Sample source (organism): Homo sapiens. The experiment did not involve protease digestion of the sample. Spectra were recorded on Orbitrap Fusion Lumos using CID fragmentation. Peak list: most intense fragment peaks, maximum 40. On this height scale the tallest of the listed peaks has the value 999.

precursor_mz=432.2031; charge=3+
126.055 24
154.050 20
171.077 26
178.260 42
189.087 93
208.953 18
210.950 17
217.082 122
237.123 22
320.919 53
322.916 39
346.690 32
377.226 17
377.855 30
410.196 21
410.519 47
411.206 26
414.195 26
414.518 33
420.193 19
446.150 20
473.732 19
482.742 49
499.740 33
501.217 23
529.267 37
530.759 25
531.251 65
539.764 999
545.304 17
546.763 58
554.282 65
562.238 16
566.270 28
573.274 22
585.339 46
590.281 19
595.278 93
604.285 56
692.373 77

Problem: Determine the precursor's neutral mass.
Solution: Neutral mass: 1293.587 Da; formula: (m/z − 1.00728) × 3.

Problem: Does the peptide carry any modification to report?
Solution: No, none to report.

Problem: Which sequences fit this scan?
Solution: SENDTYFKKY
Certainty: 99%

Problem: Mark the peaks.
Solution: 585.339: y4 | 482.742: y7++ | 539.764: y8++ | 604.285: y9++ | 217.082: b2 | 446.150: b4 | 473.732: y7-H2O++ | 530.759: y8-H2O++ | 531.251: y8-NH3++ | 595.278: y9-H2O++ | 189.087: a2

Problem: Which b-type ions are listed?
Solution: b2 and b4.

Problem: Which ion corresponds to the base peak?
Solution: Assignment for m/z 539.764: y8++, i.e. the last 8 residues (NDTYFKKY), charge 2+.